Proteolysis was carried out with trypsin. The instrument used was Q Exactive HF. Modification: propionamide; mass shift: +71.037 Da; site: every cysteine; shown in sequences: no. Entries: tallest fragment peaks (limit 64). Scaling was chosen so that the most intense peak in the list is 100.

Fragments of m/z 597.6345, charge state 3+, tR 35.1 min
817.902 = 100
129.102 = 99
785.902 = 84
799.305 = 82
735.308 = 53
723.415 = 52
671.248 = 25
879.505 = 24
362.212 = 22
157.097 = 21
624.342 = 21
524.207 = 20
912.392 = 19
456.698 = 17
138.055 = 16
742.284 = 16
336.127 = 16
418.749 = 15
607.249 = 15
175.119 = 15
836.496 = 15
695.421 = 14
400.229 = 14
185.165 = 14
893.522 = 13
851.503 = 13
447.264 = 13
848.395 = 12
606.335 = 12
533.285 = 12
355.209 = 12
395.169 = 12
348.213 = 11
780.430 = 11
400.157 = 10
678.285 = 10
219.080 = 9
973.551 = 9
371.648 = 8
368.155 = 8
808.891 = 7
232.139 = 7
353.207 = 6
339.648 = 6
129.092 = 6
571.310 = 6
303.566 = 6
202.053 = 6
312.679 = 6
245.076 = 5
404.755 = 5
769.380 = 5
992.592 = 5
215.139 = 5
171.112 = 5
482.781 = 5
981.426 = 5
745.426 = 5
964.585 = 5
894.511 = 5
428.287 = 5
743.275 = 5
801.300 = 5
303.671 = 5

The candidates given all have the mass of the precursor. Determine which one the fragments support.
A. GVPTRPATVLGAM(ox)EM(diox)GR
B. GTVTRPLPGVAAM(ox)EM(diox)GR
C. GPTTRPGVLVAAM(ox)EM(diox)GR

A
Matched b and y ions: 19 for A, 12 for B and 12 for C.

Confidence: good
Identified fragments: y1 (175.119), y2 (232.139), y3 (395.169), y4 (524.207), y5 (671.248), y5(2+) (336.127), y6 (742.284), y6(2+) (371.648), y7 (799.305), y7(2+) (400.157), y8 (912.392), y8(2+) (456.698), y14(2+) (769.380), y15(2+) (817.902), b2 (157.097), b8 (780.430), b9 (879.505), b10 (992.592), b16(2+) (808.891), y5-CH4SO (607.249), y6-CH4SO (678.285), y6-CH4SO(2+) (339.648), y7-CH4SO (735.308), y7-CH4SO(2+) (368.155), y8-CH4SO (848.395), y15-CH4SO(2+) (785.902), a2 (129.102), a9 (851.503), internal-LG (171.112), internal-AM(ox) (219.080), internal-PTR (355.209), internal-PTRPAT (624.342)